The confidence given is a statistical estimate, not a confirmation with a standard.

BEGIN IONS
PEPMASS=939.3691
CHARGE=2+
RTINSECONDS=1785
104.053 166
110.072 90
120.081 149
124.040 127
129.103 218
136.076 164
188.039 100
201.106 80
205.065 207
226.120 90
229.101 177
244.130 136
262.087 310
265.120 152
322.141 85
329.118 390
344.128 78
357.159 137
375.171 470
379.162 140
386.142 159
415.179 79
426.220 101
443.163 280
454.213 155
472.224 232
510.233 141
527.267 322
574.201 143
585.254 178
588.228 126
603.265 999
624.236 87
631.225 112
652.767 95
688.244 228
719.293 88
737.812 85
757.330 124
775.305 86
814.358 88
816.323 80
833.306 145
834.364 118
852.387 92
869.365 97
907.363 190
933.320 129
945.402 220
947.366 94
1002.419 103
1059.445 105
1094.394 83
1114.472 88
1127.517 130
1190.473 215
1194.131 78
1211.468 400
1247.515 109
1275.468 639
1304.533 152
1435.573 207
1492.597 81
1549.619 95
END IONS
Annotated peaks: 329.118 y2, 386.142 y3, 443.163 y4, 574.201 y5, 631.225 y6, 688.244 y7, 933.320 y10, 1275.468 y14, 244.130 b2, 375.171 b3, 472.224 b4, 603.265 b5, 757.330 b7, 814.358 b8, 945.402 b9, 1002.419 b10, 1059.445 b11, 1190.473 b12, 1247.515 b13, 1304.533 b14, 652.767 b14 2+, 1435.573 b15, 1492.597 b16, 1549.619 b17, 775.305 b17 2+, 265.120 y2-CH4SO, 322.141 y3-CH4SO, 379.162 y4-CH4SO, 1211.468 y14-CH4SO, 226.120 b2-H2O, 357.159 b3-H2O, 454.213 b4-H2O, 585.254 b5-H2O, 907.363 precursor-CH4SO 2+, 201.106 internal MP-CO, 205.065 internal GM[Oxidation], 229.101 internal MP, 262.087 internal GGM[Oxidation], 344.128 internal DMP, 104.053 immonium M, 136.076 immonium Y
Peptide matches: {"KDMPMPGGMGGMGGMGGM[Oxidation]Y": "99%"}
Modifications: oxidation on M18 | Bonds covered: 15 of 18 | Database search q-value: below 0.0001 | Protein's organism: Nitratidesulfovibrio vulgaris | Measured neutral mass: 1876.724 Da | Residues whose order the peaks leave open: K1-D2, P6-G7, M18-Y19

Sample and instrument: Organisms in this study: Nitratidesulfovibrio vulgaris str. Hildenborough and Methanococcus maripaludis S2. Recorded for this sample: material: whole cells; medium: CCMA medium, anaerobic, 37 °C; time: stationary phase. Proteins were digested with trypsin. The instrument was Orbitrap Exploris 480, and the fragmentation method was HCD.